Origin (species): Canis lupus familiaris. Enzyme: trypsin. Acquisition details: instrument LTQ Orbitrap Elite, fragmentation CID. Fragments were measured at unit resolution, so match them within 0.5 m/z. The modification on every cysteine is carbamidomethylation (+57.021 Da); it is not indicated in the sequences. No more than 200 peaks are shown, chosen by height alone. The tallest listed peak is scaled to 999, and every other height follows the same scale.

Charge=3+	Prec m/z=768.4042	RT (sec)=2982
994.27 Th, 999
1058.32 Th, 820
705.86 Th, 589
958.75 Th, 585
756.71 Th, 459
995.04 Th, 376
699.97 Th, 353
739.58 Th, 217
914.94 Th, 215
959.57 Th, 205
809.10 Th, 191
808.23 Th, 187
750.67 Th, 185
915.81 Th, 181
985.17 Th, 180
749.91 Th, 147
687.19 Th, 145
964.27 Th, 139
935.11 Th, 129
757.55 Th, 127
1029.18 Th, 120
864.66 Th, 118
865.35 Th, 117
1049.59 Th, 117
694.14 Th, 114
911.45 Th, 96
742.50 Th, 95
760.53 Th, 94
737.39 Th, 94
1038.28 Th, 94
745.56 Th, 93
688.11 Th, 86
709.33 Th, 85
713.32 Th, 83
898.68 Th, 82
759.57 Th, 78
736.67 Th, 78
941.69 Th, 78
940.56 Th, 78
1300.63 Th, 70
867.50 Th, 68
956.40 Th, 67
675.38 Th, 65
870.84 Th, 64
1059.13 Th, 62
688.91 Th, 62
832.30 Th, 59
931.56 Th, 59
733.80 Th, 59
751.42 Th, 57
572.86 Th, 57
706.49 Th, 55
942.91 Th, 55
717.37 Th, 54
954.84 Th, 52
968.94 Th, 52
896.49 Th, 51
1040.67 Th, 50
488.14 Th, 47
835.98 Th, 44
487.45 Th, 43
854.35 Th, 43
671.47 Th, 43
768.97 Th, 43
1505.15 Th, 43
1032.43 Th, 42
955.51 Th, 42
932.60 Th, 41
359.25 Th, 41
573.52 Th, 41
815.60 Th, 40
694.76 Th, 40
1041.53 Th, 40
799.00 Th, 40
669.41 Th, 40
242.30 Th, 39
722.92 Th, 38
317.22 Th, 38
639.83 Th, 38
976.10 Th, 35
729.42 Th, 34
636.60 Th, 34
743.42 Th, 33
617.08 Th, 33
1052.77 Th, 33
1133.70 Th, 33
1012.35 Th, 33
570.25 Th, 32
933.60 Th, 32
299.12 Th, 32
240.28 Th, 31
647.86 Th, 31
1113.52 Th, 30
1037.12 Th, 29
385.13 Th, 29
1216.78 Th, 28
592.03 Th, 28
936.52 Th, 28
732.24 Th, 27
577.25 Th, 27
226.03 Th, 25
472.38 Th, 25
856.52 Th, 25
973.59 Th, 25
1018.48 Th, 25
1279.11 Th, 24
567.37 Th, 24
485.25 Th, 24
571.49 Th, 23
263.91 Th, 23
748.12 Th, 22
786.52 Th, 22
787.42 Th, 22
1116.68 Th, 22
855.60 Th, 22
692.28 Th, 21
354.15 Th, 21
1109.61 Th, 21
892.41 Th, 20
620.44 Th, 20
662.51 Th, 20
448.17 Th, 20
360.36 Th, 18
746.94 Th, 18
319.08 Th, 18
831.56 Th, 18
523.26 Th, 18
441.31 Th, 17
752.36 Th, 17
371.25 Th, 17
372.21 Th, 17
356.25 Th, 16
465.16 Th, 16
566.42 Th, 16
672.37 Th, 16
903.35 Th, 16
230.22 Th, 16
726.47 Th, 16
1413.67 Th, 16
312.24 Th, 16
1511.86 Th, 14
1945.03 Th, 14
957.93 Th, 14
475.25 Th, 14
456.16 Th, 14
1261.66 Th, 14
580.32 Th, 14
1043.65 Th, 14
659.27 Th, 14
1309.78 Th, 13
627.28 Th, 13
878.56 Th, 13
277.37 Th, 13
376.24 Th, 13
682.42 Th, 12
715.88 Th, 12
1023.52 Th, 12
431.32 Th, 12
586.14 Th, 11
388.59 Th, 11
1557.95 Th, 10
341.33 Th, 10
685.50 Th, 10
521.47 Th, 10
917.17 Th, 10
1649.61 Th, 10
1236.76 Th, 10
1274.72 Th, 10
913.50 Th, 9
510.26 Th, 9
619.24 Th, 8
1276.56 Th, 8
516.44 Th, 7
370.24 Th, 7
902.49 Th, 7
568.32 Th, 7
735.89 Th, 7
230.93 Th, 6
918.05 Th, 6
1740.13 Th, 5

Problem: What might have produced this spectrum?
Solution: STQASTLELTEISKENVLKPD
Assignment confidence: almost certain

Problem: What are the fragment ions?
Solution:
299.12  b3-H2O
317.22  b3
359.25  y3
472.38  y4
687.19  y12^2
699.97  y19-H2O^3
705.86  y19^3
739.58  y20^3
745.56  b14^2
808.23  y14^2
864.66  y15^2
914.94  y16^2
931.56  b9
932.60  b9+i
958.75  y17^2
964.27  b18-H2O^2
985.17  y18-H2O^2
994.27  y18^2
1032.43  b10
1037.12  b19^2
1058.32  y19^2

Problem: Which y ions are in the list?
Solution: y3, y4, y12, y14, y15, y16, y17, y18, y19 and y20.

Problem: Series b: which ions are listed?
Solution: b3, b9, b10, b14 and b19.